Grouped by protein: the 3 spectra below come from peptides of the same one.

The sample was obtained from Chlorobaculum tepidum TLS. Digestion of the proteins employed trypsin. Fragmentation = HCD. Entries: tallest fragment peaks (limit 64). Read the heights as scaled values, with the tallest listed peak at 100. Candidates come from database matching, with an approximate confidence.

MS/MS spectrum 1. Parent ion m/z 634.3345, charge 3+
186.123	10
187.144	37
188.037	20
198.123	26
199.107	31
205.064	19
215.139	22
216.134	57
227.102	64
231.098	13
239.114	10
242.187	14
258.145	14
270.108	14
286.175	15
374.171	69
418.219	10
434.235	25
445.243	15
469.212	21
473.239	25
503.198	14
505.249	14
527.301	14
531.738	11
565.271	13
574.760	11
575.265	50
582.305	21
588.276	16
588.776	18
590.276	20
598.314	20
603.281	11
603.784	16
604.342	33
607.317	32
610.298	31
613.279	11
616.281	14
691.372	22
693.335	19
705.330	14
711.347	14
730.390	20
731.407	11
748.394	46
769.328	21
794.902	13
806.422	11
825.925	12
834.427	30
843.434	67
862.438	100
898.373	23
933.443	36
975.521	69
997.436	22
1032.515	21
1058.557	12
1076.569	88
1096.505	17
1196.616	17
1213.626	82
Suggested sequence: SKPEFVHTLNGSGLATSR
Confidence: 99%
Fragment matches:
186.123	10	unknown
187.144	37	internal TL-CO
188.037	20	unknown
198.123	26	b(2)-H2O
199.107	31	b(2)-NH3
205.064	19	unknown
215.139	22	internal TL
216.134	57	b(2)
227.102	64	internal PE
231.098	13	unknown
239.114	10	internal HT
242.187	14	unknown
258.145	14	internal SGL
270.108	14	unknown
286.175	15	internal LAT
374.171	69	internal PEF
418.219	10	unknown
434.235	25	y(4)
445.243	15	unknown
469.212	21	unknown
473.239	25	internal PEFV
503.198	14	unknown
505.249	14	unknown
527.301	14	unknown
531.738	11	unknown
565.271	13	unknown
574.760	11	unknown
575.265	50	unknown
582.305	21	unknown
588.276	16	unknown
588.776	18	unknown
590.276	20	unknown
598.314	20	y(12)-H2O^2
603.281	11	unknown
603.784	16	unknown
604.342	33	y(6)
607.317	32	y(12)^2
610.298	31	internal PEFVH
613.279	11	unknown
616.281	14	unknown
691.372	22	y(7)
693.335	19	unknown
705.330	14	unknown
711.347	14	internal PEFVHT
730.390	20	y(14)^2
731.407	11	unknown
748.394	46	y(8)
769.328	21	unknown
794.902	13	y(15)^2
806.422	11	unknown
825.925	12	unknown
834.427	30	y(16)-H2O^2
843.434	67	y(16)^2
862.438	100	y(9)
898.373	23	unknown
933.443	36	unknown
975.521	69	y(10)
997.436	22	unknown
1032.515	21	unknown
1058.557	12	y(11)-H2O
1076.569	88	y(11)
1096.505	17	unknown
1196.616	17	unknown
1213.626	82	y(12)

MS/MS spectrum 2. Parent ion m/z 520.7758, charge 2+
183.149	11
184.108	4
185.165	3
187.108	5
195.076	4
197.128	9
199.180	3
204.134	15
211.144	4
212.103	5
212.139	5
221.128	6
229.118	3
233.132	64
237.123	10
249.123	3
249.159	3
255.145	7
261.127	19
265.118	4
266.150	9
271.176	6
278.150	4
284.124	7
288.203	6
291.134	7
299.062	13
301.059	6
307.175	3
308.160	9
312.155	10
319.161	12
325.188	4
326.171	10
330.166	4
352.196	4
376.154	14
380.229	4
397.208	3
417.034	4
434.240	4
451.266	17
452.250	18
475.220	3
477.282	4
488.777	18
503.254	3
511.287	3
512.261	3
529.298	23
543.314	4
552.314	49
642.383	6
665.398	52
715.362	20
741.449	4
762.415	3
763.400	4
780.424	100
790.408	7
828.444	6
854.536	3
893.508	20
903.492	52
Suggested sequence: M[Oxidation]LDITYIR
Confidence: 99%
Fragment matches:
183.149	11	unknown
184.108	4	unknown
185.165	3	unknown
187.108	5	unknown
195.076	4	unknown
197.128	9	b(2)-CH4SO
199.180	3	unknown
204.134	15	unknown
211.144	4	unknown
212.103	5	unknown
212.139	5	unknown
221.128	6	unknown
229.118	3	internal LD
233.132	64	a(2)
237.123	10	internal TY-CO
249.123	3	unknown
249.159	3	unknown
255.145	7	unknown
261.127	19	b(2)
265.118	4	internal TY
266.150	9	unknown
271.176	6	y(2)-NH3
278.150	4	unknown
284.124	7	unknown
288.203	6	y(2)
291.134	7	unknown
299.062	13	unknown
301.059	6	unknown
307.175	3	unknown
308.160	9	unknown
312.155	10	b(3)-CH4SO
319.161	12	unknown
325.188	4	unknown
326.171	10	unknown
330.166	4	internal DIT
352.196	4	unknown
376.154	14	b(3)
380.229	4	unknown
397.208	3	unknown
417.034	4	unknown
434.240	4	y(3)-NH3
451.266	17	y(3)
452.250	18	unknown
475.220	3	unknown
477.282	4	unknown
488.777	18	parent-CH4SO^2
503.254	3	unknown
511.287	3	unknown
512.261	3	parent-NH3^2
529.298	23	unknown
543.314	4	unknown
552.314	49	y(4)
642.383	6	unknown
665.398	52	y(5)
715.362	20	unknown
741.449	4	unknown
762.415	3	y(6)-H2O
763.400	4	y(6)-NH3
780.424	100	y(6)
790.408	7	unknown
828.444	6	unknown
854.536	3	unknown
893.508	20	y(7)
903.492	52	unknown
Likely co-fragmented peptide: SVIVVGPELK (2+), giving b(2) 187.108, y(5) 543.314, y(6) 642.383, y(7) 741.449, y(8) 854.536

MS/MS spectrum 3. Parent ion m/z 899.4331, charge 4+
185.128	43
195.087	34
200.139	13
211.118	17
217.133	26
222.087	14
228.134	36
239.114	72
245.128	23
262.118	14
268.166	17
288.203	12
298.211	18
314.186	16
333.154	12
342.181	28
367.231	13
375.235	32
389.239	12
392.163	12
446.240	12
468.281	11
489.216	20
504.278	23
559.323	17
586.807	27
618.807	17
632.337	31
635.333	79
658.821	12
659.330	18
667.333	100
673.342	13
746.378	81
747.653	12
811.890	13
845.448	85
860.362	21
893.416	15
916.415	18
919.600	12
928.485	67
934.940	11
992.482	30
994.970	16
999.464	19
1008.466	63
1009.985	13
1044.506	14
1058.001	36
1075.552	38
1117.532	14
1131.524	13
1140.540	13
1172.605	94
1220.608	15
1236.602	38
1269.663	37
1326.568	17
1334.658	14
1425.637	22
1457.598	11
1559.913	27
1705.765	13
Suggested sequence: ALINFMLDTHSANHGYTEVFPPFM[Oxidation]VNQESLR
Confidence: 99%
Fragment matches:
185.128	43	b(2)
195.087	34	internal HG
200.139	13	internal IN-CO
211.118	17	internal TH-CO
217.133	26	internal FP-CO
222.087	14	unknown
228.134	36	internal IN
239.114	72	internal TH
245.128	23	internal FP
262.118	14	internal NF
268.166	17	unknown
288.203	12	y(2)
298.211	18	b(3)
314.186	16	unknown
333.154	12	unknown
342.181	28	internal FPP
367.231	13	unknown
375.235	32	y(3)
389.239	12	unknown
392.163	12	internal PFM[Oxidation]
446.240	12	unknown
468.281	11	unknown
489.216	20	internal PPFM[Oxidation]
504.278	23	y(4)
559.323	17	b(5)
586.807	27	y(10)-CH4SO^2
618.807	17	y(10)^2
632.337	31	y(5)
635.333	79	y(11)-CH4SO^2
658.821	12	y(11)-NH3^2
659.330	18	unknown
667.333	100	y(11)^2
673.342	13	b(6)-NH3
746.378	81	y(6)
747.653	12	unknown
811.890	13	b(15)^2
845.448	85	y(7)
860.362	21	unknown
893.416	15	b(16)^2
916.415	18	unknown
919.600	12	unknown
928.485	67	y(8)-CH4SO
934.940	11	b(17)-H2O^2
992.482	30	y(8)
994.970	16	unknown
999.464	19	b(18)-H2O^2
1008.466	63	b(18)^2
1009.985	13	unknown
1044.506	14	unknown
1058.001	36	b(19)^2
1075.552	38	y(9)-CH4SO
1117.532	14	unknown
1131.524	13	unknown
1140.540	13	unknown
1172.605	94	y(10)-CH4SO
1220.608	15	unknown
1236.602	38	y(10)
1269.663	37	y(11)-CH4SO
1326.568	17	unknown
1334.658	14	unknown
1425.637	22	unknown
1457.598	11	unknown
1559.913	27	unknown
1705.765	13	unknown

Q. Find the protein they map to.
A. Serine--tRNA ligase (serS, Q8KES6).

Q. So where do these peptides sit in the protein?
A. MLDITYIR (1-8), ALINFMLDTHSANHGYTEVFPPFMVNQESLR (180-210), SKPEFVHTLNGSGLATSR (378-395).

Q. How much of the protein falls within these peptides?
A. 13% of the protein: 57 of 427 residues.